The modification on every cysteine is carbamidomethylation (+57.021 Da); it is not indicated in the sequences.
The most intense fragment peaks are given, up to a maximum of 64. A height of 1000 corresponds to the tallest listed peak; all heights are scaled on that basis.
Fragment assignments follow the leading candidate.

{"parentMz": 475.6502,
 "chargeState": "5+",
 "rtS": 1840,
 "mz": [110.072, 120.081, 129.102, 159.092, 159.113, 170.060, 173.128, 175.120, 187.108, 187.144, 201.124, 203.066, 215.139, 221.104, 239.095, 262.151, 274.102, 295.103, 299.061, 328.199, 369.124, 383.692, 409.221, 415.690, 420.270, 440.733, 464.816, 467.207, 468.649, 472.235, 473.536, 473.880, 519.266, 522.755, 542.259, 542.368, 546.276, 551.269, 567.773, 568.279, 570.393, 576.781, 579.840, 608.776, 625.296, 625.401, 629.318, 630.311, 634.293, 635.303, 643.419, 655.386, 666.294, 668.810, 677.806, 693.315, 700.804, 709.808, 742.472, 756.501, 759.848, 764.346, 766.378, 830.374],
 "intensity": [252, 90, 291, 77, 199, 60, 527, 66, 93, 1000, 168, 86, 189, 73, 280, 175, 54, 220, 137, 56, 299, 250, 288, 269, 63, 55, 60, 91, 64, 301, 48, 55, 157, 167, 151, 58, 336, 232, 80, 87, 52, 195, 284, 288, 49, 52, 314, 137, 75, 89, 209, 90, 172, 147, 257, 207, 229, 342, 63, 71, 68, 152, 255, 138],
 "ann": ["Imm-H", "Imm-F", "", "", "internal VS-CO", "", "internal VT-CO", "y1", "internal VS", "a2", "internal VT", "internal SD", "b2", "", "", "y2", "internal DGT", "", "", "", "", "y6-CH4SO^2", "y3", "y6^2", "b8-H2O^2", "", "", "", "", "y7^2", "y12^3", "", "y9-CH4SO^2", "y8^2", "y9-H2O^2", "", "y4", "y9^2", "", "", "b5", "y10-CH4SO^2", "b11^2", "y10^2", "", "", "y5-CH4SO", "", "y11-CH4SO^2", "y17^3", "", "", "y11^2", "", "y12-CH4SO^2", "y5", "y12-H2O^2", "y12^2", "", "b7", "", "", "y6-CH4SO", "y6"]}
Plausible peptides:
#1 TLKKVSVTVSDDGTLHM[Oxidation]HFSR (confident)
Elemental formula: C102H168N30O33S
Share of listed intensity explained: 73%
Source protein: RNA-binding protein NOB1 (NOB1, Q9ULX3)
Protein positions: 292-312
Organism: Homo sapiens
Precursor neutral mass: 2373.215 Da
Order not fixed by the main ion series: T1-L2, S6-V7, T8-V9

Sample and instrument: The biological source of the sample is Homo sapiens. Cleaved with trypsin. MS2 fragmentation method: HCD.